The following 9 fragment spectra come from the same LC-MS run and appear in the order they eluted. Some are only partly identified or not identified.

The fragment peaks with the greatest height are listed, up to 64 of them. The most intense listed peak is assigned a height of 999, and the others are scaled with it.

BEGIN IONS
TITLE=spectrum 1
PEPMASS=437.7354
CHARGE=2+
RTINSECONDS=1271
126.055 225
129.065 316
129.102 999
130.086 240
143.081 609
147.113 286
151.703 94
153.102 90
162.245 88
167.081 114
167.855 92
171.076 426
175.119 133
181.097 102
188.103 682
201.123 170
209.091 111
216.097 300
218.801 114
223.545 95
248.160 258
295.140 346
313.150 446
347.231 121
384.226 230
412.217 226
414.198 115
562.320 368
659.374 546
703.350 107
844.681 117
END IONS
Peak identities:
- y1-H2O, 129.102
- y1-NH3, 130.086
- y1, 147.113
- a2, 188.103
- int. VT, 201.123
- b2, 216.097
- y2, 248.160
- b3-H2O, 295.140
- b3, 313.150
- y3, 347.231
- int. PSQV, 412.217
- int. TPSQ, 414.198
- y5, 562.320
- y6, 659.374
Peptide: NTPSQVTK (confidence 80%)

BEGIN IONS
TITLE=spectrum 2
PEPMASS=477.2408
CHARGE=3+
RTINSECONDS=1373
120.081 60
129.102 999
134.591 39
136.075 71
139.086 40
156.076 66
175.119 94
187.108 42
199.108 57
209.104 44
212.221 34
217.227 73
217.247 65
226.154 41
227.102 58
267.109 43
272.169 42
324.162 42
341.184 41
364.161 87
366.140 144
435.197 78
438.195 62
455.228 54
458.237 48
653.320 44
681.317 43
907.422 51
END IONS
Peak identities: nothing assigned
Peptide: no peptide assigned

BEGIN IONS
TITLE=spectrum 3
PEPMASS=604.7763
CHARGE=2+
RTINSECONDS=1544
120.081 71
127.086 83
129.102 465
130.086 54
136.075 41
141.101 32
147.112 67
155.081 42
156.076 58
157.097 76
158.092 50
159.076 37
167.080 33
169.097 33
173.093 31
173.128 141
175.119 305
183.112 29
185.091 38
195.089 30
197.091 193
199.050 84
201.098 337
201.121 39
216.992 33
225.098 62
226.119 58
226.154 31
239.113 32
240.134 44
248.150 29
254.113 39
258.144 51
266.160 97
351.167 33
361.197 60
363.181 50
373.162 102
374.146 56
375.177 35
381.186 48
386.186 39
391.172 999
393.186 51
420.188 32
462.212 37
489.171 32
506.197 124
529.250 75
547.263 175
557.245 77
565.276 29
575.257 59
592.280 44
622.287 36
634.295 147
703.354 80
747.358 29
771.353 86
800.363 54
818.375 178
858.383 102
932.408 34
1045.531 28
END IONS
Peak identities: nothing assigned
Peptide: none found

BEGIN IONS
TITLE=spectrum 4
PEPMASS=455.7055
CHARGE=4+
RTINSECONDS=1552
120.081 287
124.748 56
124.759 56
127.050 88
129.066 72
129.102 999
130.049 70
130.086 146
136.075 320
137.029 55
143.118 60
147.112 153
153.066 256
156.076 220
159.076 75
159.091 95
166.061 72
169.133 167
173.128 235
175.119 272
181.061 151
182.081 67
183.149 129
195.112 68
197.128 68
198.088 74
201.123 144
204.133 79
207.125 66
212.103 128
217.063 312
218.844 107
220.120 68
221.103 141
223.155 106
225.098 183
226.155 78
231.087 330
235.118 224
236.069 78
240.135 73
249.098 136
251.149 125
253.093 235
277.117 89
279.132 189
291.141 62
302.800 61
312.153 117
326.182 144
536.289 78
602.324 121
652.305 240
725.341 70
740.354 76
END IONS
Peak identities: nothing assigned
Peptide: no confident match

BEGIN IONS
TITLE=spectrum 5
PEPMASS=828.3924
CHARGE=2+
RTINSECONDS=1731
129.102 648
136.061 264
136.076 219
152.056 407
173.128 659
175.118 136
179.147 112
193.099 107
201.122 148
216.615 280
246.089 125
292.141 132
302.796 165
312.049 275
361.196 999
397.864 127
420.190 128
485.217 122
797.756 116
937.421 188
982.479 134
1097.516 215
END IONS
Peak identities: nothing assigned
Peptide: no reliable match

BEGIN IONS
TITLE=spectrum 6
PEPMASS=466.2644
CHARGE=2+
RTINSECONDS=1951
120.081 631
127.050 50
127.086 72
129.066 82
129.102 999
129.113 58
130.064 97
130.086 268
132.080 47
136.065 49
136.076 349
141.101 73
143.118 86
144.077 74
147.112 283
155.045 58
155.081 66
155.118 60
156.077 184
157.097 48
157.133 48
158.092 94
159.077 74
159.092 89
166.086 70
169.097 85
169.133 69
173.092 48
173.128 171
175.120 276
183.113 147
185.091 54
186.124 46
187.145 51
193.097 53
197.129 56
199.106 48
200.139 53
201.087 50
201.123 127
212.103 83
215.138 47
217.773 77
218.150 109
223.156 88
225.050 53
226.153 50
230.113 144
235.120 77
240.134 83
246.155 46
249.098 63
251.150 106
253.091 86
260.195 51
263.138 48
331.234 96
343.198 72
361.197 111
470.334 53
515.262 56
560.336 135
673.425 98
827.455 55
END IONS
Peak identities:
- y1-H2O, 129.102
- y1-NH3, 130.086
- a2, 144.077
- y1, 147.112
- b2-NH3, 155.045
- y2-H2O, 200.139
- y2-NH3, 201.123
- y2, 218.150
- y3, 331.234
- y5, 560.336
- y6, 673.425
Peptide: NGSLTQLAK (confidence 90%)
Elemental formula: C39H70N12O14 | Bonds covered: 5 of 8

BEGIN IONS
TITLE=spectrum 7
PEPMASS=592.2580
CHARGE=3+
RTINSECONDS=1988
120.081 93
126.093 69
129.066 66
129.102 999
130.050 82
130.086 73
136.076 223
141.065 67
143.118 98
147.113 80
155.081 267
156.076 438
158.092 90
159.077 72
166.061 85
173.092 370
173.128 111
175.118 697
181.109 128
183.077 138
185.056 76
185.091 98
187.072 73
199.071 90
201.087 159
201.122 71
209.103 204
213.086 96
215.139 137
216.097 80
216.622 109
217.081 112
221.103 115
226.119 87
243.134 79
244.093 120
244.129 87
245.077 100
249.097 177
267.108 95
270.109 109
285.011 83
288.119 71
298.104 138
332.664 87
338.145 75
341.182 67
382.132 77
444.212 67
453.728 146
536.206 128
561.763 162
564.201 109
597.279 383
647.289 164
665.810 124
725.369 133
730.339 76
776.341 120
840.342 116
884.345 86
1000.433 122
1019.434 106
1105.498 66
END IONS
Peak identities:
- y1-NH3, 158.092
- a2, 173.092
- y1, 175.118
- b2-H2O, 183.077
- b2, 201.087
- a3, 288.119
- b3-H2O, 298.104
- y5 2+, 332.664
- int. EHA, 338.145
- y7 2+, 453.728
- y9 2+, 561.763
- b5-H2O, 564.201
- y10 2+, 597.279
- y5-NH3, 647.289
- y11 2+, 665.810
- y12 2+, 730.339
- y6-NH3, 776.341
- y9-NH3, 1105.498
Peptide: EADEHASELESMRDR (confidence 99%)
Elemental formula: C69H111N23O30S | Bonds covered: 8 of 14

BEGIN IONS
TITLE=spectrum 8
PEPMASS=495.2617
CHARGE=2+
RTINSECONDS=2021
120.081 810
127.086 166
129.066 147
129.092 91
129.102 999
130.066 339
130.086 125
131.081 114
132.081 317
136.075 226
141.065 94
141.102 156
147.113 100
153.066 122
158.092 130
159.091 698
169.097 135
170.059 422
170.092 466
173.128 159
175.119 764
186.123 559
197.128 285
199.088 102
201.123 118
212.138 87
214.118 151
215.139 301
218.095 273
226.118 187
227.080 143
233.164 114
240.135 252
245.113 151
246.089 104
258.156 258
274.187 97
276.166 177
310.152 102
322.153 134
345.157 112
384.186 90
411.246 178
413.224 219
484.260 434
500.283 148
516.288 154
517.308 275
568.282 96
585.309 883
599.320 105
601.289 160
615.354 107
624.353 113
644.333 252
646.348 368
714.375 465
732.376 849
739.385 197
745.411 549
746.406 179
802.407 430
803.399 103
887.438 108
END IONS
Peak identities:
- immonium F, 120.081
- y1-NH3, 158.092
- y1, 175.119
- b3-H2O, 240.135
- y2-H2O, 258.156
- y2, 276.166
- int. TAH, 310.152
- y3, 413.224
- y4, 484.260
- y5-NH3, 568.282
- y5, 585.309
- y6, 732.376
Peptide: GSIFTAHTR (confidence 95%)
Elemental formula: C43H68N14O13 | Bonds covered: 6 of 8

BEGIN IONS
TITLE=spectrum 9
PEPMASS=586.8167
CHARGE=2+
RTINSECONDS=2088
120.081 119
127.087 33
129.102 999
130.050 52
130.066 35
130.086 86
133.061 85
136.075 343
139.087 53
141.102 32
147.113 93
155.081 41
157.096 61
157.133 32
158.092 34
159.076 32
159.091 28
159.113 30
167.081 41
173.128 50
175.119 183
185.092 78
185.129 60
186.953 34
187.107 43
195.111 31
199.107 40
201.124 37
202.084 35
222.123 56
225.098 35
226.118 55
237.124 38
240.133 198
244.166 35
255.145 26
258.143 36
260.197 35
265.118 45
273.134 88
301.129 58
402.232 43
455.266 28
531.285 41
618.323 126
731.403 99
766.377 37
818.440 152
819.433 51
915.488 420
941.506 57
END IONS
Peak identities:
- y1-NH3, 158.092
- y1, 175.119
- b2-H2O, 240.133
- b2, 258.143
- y4, 531.285
- y5, 618.323
- y6, 731.403
- y7, 818.440
- y8, 915.488
Peptide: EKPSLSNLER (confidence 98%)
Elemental formula: C49H85N15O18 | Bonds covered: 6 of 9

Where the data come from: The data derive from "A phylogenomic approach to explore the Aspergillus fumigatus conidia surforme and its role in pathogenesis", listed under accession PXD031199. Sample conditions: material: conidial surface peptides (trypsin shaving); medium: potato dextrose agar. Proteolytic enzyme: trypsin. Note that the instrument was Q Exactive HF.